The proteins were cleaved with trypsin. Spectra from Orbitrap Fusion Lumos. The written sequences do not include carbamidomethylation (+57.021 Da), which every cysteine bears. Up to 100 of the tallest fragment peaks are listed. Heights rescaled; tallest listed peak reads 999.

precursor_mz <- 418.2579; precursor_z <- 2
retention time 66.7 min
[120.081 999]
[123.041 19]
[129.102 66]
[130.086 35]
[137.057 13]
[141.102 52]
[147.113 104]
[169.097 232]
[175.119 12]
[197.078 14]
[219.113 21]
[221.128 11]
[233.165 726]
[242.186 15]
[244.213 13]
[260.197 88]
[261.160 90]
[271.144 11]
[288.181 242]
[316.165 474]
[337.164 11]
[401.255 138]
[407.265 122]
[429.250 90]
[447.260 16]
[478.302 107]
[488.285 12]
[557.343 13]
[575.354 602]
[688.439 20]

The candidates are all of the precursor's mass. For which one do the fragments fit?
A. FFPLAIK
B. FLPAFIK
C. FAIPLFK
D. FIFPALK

Answer: B
Count of matched b and y ions: 3 for A, 9 for B, 5 for C and 6 for D.

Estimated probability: 99%
Identified fragments: 147.113 (y(1)), 260.197 (y(2)), 407.265 (y(3)), 478.302 (y(4)), 575.354 (y(5)), 288.181 (y(5)^2), 688.439 (y(6)), 261.160 (b(2)), 429.250 (b(4)), 129.102 (y(1)-H2O), 130.086 (y(1)-NH3), 242.186 (y(2)-H2O), 233.165 (a(2)), 401.255 (a(4)), 141.102 (internal PA-CO), 169.097 (internal PA), 219.113 (internal AF), 316.165 (internal PAF), 120.081 (Imm-F)